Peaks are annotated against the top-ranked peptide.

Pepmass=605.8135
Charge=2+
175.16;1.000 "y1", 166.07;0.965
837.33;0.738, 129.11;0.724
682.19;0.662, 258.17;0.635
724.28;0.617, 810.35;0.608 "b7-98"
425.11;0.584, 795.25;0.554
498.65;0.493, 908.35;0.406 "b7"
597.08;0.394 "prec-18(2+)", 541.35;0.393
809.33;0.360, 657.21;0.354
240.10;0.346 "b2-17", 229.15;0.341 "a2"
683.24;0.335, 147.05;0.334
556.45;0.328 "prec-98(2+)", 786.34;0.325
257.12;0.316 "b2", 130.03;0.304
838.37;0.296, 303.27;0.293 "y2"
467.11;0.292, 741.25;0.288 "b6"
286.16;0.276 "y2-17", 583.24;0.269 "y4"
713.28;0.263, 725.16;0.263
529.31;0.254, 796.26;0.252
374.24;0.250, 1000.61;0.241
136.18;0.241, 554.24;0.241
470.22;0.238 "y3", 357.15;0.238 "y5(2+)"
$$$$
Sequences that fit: {"QKELELS[Phospho]KR": 0.95}
Mods: phosphorylation on S7; Chemical formula: C48H88N15O19P; Error: +0.5 ppm; Matched intensity: 33%; Order taken from the database: Q1-K2, E3-L4

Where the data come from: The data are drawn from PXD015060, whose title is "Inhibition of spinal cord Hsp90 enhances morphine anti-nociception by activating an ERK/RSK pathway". Sample origin: Mus musculus. Sample details: material: spinal cord lysate; extract: SDS-PAGE gel slice, in-gel trypsin digest. Which instrument? Orbitrap Fusion Lumos. Fragment masses are of low resolution, good to about 0.5 m/z.